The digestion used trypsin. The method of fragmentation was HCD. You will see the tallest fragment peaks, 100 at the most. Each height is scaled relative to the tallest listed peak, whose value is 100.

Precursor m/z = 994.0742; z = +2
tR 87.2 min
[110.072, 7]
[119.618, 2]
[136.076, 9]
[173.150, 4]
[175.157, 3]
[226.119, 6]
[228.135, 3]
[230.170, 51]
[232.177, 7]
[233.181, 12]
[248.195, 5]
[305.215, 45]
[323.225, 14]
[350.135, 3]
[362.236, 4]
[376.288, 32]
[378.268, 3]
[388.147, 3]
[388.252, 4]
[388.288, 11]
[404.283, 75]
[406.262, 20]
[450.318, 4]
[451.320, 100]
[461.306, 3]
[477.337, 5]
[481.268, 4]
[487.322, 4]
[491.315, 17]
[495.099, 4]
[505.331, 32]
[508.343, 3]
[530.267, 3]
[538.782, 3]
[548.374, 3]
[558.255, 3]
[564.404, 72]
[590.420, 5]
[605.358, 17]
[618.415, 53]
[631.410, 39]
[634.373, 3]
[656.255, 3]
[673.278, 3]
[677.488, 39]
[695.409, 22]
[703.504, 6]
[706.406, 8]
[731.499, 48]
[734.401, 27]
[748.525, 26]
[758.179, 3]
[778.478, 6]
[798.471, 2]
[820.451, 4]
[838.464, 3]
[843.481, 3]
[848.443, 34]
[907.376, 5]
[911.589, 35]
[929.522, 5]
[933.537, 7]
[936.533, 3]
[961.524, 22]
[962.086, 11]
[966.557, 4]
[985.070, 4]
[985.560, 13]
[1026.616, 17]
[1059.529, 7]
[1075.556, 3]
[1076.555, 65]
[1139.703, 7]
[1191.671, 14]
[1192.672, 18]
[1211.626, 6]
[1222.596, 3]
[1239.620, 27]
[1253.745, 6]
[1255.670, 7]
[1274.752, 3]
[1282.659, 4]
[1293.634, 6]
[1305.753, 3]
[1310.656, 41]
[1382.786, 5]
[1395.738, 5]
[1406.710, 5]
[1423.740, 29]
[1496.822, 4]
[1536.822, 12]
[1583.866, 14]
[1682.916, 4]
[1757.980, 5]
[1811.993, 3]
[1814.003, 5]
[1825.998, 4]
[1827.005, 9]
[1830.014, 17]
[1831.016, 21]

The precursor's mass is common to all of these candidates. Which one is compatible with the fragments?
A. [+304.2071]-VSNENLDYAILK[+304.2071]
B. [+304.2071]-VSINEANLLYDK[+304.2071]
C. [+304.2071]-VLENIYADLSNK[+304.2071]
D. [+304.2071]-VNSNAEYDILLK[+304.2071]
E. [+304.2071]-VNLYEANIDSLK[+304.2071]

It's A: [+304.2071]-VSNENLDYAILK[+304.2071]. Matched b and y ions by option: 22 for A, 6 for B, 4 for C, 10 for D and 7 for E.

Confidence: 0.99
Fragment assignments: immonium Y at 136.076, NL internal at 228.135, intact tag at 305.215, DYA internal at 350.135, a1 at 376.288, b1 at 404.283, y1 at 451.320, b2 at 491.315, y2 at 564.404, b3 at 605.358, y3 at 677.488, a4 at 706.406, y4-NH3 at 731.499, b4 at 734.401, y4 at 748.525, a5 at 820.451, b5 at 848.443, y5 at 911.589, a6 at 933.537, b6 at 961.524, parent-H2O++ at 985.070, parent-NH3++ at 985.560, y6 at 1026.616, b7-NH3 at 1059.529, b7 at 1076.555, y7 at 1139.703, a8 at 1211.626, b8-NH3 at 1222.596, b8 at 1239.620, y8 at 1253.745, a9 at 1282.659, b9-NH3 at 1293.634, b9 at 1310.656, y9 at 1382.786, a10 at 1395.738, b10-NH3 at 1406.710, b10 at 1423.740, y10 at 1496.822, b11 at 1536.822, y11 at 1583.866